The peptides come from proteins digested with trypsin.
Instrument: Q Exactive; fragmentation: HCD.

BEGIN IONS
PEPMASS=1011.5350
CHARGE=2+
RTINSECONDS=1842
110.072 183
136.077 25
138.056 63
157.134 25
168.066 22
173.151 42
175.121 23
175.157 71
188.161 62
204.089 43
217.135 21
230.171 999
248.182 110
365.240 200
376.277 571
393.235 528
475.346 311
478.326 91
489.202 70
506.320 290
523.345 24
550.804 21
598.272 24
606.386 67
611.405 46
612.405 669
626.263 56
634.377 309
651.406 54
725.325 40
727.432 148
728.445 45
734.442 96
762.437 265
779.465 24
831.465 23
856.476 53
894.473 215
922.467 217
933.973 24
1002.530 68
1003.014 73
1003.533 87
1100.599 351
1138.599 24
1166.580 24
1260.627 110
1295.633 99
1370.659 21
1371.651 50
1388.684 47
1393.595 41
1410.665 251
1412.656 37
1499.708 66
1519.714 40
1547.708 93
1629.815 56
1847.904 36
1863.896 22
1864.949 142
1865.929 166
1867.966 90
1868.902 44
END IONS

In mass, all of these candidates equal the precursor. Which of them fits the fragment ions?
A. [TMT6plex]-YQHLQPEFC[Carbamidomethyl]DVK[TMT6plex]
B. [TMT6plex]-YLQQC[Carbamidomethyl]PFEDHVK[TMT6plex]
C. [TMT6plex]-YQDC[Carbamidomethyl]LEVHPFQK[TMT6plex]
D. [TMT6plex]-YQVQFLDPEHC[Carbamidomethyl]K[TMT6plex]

Candidate B.

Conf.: 99%
Peak labels:
m/z 110.07: immonium H
m/z 136.08: immonium Y
m/z 230.17: cleaved tag
m/z 365.24: a1+
m/z 376.28: y1+
m/z 393.24: b1+
m/z 475.35: y2+
m/z 478.33: a2+
m/z 489.20: internal-PFED
m/z 506.32: b2+
m/z 550.80: y7++
m/z 606.39: a3+
m/z 612.41: y3+
m/z 626.26: internal-PFEDH
m/z 634.38: b3+
m/z 725.33: internal-PFEDHV
m/z 727.43: y4+
m/z 734.44: a4+
m/z 762.44: b4+
m/z 856.48: y5+
m/z 894.47: a5+
m/z 922.47: b5+
m/z 1002.53: prec-H2O++
m/z 1003.01: prec-NH3++
m/z 1003.53: y6+
m/z 1100.60: y7+
m/z 1138.60: a7+
m/z 1166.58: b7+
m/z 1260.63: y8+
m/z 1295.63: b8+
m/z 1371.65: y9-NH3+
m/z 1388.68: y9+
m/z 1410.67: b9+
m/z 1499.71: y10-NH3+
m/z 1547.71: b10+
m/z 1629.82: y11+